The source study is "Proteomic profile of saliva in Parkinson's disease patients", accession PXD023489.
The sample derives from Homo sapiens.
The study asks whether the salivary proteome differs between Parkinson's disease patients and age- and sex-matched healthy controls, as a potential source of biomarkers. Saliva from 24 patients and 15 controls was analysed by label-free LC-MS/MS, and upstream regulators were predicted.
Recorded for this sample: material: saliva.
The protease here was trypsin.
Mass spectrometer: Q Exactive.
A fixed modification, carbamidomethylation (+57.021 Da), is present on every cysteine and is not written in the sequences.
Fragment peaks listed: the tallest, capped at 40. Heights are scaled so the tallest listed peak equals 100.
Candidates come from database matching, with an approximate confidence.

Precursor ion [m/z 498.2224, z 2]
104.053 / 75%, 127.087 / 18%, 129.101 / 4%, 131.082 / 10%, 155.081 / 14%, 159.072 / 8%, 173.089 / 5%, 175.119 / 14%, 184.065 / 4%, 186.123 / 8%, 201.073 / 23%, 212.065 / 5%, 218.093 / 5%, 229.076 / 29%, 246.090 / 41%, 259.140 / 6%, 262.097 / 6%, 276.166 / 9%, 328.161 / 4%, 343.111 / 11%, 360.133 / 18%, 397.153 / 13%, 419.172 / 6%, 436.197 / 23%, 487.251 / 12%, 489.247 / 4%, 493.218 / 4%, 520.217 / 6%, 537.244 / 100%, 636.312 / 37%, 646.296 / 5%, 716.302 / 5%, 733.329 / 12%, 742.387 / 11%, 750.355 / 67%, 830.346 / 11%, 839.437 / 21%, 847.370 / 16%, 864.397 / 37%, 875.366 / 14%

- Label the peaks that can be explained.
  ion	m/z
y1	175.12
y2	276.17
y3	436.20
y4	537.24
y5	636.31
y6	750.36
y7	864.40
b2	246.09
b3	360.13
y2-NH3	259.14
y3-NH3	419.17
y4-NH3	520.22
y6-NH3	733.33
y7-NH3	847.37
b3-NH3	343.11
a2	218.09
int(NNV)	328.16
immonium M	104.05

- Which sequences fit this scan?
  MNNVTCTR - 0.99

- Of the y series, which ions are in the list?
  y1, y2, y3, y4, y5, y6 and y7.

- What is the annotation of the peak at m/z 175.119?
  Assignment for m/z 175.119: y1, i.e. the last residue (R), charge 1+.

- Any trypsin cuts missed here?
  None.